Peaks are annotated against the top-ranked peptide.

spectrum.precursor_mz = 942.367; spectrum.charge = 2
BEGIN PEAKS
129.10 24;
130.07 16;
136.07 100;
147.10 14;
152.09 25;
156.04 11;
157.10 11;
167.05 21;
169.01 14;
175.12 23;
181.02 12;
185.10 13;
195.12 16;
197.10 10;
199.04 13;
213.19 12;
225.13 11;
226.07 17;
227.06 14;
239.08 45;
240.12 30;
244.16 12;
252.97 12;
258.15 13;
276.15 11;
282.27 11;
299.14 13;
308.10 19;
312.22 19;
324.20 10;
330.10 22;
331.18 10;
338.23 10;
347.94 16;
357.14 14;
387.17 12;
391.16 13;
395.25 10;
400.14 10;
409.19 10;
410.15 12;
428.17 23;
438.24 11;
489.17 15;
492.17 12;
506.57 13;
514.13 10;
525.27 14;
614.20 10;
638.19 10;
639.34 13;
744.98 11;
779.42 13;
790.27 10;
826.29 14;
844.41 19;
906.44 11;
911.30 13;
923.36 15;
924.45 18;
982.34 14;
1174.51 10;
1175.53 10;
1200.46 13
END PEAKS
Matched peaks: no ion series assigned
Putative peptide: no confident match
Neutral mass: 1882.719 Da

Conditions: Material from Mus musculus was analysed. Tandem mass spectra were obtained on Orbitrap Fusion Lumos. Fragment tolerance: 0.5 m/z.